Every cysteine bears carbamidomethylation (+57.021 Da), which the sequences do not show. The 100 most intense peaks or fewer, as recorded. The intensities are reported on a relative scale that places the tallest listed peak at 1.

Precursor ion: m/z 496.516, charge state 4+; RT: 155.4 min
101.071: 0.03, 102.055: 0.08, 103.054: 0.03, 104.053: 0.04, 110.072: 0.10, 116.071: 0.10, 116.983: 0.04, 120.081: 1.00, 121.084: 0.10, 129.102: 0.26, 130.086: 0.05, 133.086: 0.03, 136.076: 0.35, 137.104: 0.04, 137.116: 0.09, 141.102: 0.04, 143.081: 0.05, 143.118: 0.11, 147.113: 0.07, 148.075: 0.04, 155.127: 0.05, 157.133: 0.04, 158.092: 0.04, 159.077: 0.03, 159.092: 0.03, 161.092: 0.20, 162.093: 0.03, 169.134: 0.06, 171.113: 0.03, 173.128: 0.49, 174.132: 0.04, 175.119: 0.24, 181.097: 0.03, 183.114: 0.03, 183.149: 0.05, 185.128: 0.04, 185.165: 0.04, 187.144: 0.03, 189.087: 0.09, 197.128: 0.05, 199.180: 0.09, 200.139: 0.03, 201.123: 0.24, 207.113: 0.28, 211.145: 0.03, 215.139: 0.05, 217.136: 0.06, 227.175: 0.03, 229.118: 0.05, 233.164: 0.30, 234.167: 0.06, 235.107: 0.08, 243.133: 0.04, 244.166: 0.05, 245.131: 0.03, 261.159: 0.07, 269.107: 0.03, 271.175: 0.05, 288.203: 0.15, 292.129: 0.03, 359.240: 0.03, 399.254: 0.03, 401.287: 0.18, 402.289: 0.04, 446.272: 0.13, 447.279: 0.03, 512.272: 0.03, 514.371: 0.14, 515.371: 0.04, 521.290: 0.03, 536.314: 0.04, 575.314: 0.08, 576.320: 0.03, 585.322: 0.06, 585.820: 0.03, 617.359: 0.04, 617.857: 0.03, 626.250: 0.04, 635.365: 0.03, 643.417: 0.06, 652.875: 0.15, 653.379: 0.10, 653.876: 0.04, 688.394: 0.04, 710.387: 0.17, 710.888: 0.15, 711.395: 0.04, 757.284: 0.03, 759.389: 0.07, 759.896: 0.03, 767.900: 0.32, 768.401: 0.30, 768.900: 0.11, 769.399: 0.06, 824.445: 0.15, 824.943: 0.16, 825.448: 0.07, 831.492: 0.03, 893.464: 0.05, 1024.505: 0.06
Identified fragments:
102.055 → Imm-E
120.081 → Imm-F
121.084 → Imm-F isotope
158.092 → y1-NH3
161.092 → a2
162.093 → a2 isotope
175.119 → y1
189.087 → b2
271.175 → y2-NH3
288.203 → y2
359.240 → y3
446.272 → y4
447.279 → y4 isotope
512.272 → y13+++
575.314 → y5
576.320 → y5 isotope
617.359 → y10++
617.857 → y10++ isotope
652.875 → y11++
653.379 → y11++ isotope
653.876 → y11++ 2nd isotope
688.394 → y6
710.387 → y12++
710.888 → y12++ isotope
711.395 → y12++ 2nd isotope
759.389 → y13-NH3++
759.896 → y13-NH3++ isotope
767.900 → y13++
768.401 → y13++ isotope
768.900 → y13++ 2nd isotope
769.399 → y13++ 3rd isotope
824.445 → y14++
824.943 → y14++ isotope
825.448 → y14++ 2nd isotope
Best match: TSFLDDAFRKNLESALR [near certain]
Modified residues: none | Formula: C87H139N25O28 | Share of listed intensity explained: 46% | Backbone bonds with an ion: 12 of 16 | Protein match: Cytoplasmic dynein 1 heavy chain 1 (DYNC1H1, Q14204) | Species: Homo sapiens

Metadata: The sample was prepared from Homo sapiens. Recorded for this sample: material: breast tumour tissue (FFPE) spiked with super-SILAC mix. Peptides were produced with trypsin as the protease. Peptide fragmentation: HCD.